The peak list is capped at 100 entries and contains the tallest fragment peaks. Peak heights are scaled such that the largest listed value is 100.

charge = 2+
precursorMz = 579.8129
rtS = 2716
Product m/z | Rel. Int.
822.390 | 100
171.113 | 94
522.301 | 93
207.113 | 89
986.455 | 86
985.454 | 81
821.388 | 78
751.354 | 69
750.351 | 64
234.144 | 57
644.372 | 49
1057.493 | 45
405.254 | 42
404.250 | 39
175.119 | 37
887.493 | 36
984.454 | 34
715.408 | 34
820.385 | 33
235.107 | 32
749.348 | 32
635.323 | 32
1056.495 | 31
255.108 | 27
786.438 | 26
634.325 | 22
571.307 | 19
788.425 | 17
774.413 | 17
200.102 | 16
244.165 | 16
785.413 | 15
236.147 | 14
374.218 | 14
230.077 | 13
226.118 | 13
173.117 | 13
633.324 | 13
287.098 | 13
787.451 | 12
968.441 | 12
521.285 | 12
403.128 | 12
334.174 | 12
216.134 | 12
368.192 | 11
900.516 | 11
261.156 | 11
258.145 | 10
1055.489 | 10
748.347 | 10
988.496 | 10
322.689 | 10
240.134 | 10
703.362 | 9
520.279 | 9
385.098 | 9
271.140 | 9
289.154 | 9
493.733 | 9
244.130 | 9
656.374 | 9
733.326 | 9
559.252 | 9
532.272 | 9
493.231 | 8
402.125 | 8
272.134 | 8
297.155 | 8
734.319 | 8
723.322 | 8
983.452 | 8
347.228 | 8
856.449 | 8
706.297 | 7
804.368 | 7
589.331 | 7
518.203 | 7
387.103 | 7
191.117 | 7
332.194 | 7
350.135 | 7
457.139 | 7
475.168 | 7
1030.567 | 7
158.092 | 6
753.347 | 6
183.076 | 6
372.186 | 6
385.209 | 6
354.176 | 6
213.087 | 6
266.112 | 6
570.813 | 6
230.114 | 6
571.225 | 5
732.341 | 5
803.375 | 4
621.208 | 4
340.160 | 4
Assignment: DRLATVEAQR (very high)
PTMs: none; Molecular formula: C47H83N17O17; Error: -3.5 ppm; Share of listed intensity explained: 15%; Cleavages seen: 8 of 9; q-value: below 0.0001; Protein's organism: Ruegeria pomeroyi; Measured neutral mass: 1157.611 Da; Stretches of unproven order: T5-V6
Peak annotations: 158.092 -> y1-NH3; 175.119 -> y1; 255.108 -> b2-NH3; 272.134 -> b2; 368.192 -> b3-NH3; 374.218 -> y3; 522.301 -> y9^2; 570.813 -> prec-H2O^2; 571.307 -> prec-NH3^2; 656.374 -> b6; 703.362 -> y6; 774.413 -> y7; 785.413 -> b7; 856.449 -> b8; 887.493 -> y8

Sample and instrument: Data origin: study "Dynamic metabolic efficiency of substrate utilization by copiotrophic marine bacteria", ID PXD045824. Species listed for the study: Alteromonas macleodii and Ruegeria pomeroyi DSS-3. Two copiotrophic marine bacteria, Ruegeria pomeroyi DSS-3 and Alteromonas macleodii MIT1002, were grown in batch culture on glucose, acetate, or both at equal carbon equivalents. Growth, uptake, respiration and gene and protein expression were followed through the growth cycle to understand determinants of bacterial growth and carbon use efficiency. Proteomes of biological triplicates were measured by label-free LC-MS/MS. Experimental condition: strain: DSS-3; material: cells; medium: acetate. Enzyme used for proteolysis: trypsin. Run on Orbitrap Fusion.